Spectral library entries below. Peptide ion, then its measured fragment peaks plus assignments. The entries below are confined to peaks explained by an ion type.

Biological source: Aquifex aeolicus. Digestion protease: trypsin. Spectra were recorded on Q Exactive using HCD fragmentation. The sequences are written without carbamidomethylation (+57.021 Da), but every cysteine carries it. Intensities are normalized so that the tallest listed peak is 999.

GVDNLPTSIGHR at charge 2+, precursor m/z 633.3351
157.096 51 b2
175.119 141 y1
200.139 28 NL-CO internal
202.082 21 DN-CO internal
228.132 29 NL internal
230.077 95 DN internal
240.134 58 SIG-H2O internal
258.143 27 SIG internal
272.123 27 b3
343.160 33 DNL internal
369.139 21 b4-NH3
369.196 42 y3
384.211 76 y7++
386.166 54 b4
471.255 56 a5
482.222 57 b5-NH3
482.283 24 y4
499.252 85 b5
555.290 19 y10++
569.317 34 y5
624.317 15 p-H2O++
624.814 45 p-NH3++
670.360 45 y6
749.403 31 y7-H2O
750.391 47 y7-NH3
767.415 999 y7
880.495 53 y8
994.539 35 y9
1092.532 32 y10-NH3
1109.558 53 y10
Match probability: 0.99

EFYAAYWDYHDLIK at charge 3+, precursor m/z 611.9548
159.092 690 immonium W
201.123 121 DL-CO internal
207.113 881 YA-CO internal
229.118 97 DL internal
235.107 534 YA internal
249.123 999 a2
259.108 129 b2-H2O
260.196 149 y2
277.117 236 b2
302.111 102 WD internal
306.144 392 YAA internal
322.155 227 YW-CO internal
350.151 136 YW internal
373.280 110 y3
422.170 535 b3-H2O
488.307 200 y4
493.207 236 b4-H2O
531.183 87 DYHD internal
536.761 238 y8-NH3++
545.272 388 y8++
625.367 296 y5
626.804 450 y9++
662.324 289 y10++
697.840 250 y11++
788.431 459 y6
903.456 996 y7
1089.534 898 y8
1323.636 133 y10
Match probability: 0.99

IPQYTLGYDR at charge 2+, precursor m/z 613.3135
175.119 236 y1
183.149 128 a2
198.124 132 PQ-CO internal
211.144 95 b2
226.118 533 PQ internal
264.136 22 QY-CO internal
290.147 26 y2
292.130 21 QY internal
321.194 29 b3-H2O
339.203 55 b3
389.182 126 PQY internal
453.211 30 y3
490.231 45 PQYT internal
499.240 130 y8-H2O++
508.250 25 y8++
510.231 301 y4
547.766 58 y9-H2O++
548.259 251 y9-NH3++
556.772 823 y9++
585.303 29 b5-H2O
603.316 23 b5
623.313 272 y5
724.362 447 y6
887.424 999 y7
997.475 47 y8-H2O
998.459 154 y8-NH3
1015.484 490 y8
1112.536 205 y9
Match probability: 0.99

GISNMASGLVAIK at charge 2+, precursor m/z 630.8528
171.113 409 b2
242.184 150 y2-H2O
258.144 186 b3
260.197 354 y2
331.232 174 y3
333.121 188 SNM internal
355.160 148 b4-NH3
430.302 176 y4
600.410 182 y6
687.442 714 y7
758.473 999 y8
889.520 460 y9
1003.559 198 y10
1073.560 147 y11-NH3
1090.599 352 y11
Match probability: 0.99

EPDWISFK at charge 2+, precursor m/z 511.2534
159.091 458 immonium W
199.107 23 a2
201.123 56 IS internal
207.113 110 SF-CO internal
209.091 452 b2-H2O
213.087 33 PD internal
235.107 160 SF internal
274.118 228 DW-CO internal
276.171 31 y2-H2O
294.181 360 y2
302.113 237 DW internal
324.119 97 b3-H2O
332.179 32 y5-NH3++
363.201 36 y3-H2O
381.213 999 y3
415.197 35 DWI internal
446.732 81 y7++
476.287 53 y4-H2O
494.297 620 y4
680.375 188 y5
777.396 24 y6-H2O
795.403 344 y6
892.459 28 y7
Match probability: 0.99